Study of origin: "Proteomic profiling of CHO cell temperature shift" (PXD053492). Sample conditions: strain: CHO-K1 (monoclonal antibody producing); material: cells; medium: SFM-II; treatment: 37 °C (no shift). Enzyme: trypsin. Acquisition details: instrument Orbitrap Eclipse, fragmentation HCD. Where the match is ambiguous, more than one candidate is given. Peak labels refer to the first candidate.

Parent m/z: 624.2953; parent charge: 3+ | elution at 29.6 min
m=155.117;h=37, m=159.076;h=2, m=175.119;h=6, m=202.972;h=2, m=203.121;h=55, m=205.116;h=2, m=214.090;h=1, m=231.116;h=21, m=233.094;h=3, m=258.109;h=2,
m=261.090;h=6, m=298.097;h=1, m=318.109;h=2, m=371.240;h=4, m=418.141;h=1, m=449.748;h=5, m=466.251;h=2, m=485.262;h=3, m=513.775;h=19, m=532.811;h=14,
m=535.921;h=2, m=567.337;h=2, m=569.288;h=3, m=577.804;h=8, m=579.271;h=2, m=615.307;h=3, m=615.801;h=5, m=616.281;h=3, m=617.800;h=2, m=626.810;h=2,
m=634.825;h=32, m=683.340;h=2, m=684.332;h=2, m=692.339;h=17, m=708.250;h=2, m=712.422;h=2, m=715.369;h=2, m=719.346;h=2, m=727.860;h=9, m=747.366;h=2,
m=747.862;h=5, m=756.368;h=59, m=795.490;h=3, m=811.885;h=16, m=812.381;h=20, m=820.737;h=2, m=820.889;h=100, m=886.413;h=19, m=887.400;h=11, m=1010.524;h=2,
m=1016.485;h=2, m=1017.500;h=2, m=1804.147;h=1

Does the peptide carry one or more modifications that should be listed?
No reportable modification.

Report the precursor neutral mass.
1869.864 Da, i.e. (m/z − 1.00728) × 3.

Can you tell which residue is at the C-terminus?
The residue is arginine (R).

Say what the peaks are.
mz,ion
175.12,y1
203.12,a2
231.12,b2
233.09,internal ME-CO
258.11,internal EQ
261.09,internal ME
318.11,internal MEG
371.24,y3
449.75,y8++
485.26,y9++
513.78,y10++
567.34,y5-NH3
569.29,y11-NH3++
577.80,y11++
634.83,y12++
683.34,y13-H2O++
692.34,y13++
712.42,y6
719.35,y14-NH3++
727.86,y14++
747.37,y15-H2O++
747.86,y15-NH3++
756.37,y15++
811.89,y16-H2O++
812.38,y16-NH3++
820.89,y16++
886.41,y17++

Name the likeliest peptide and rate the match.
VMEGADNQGAGEQGRPVR (prob. 0.99)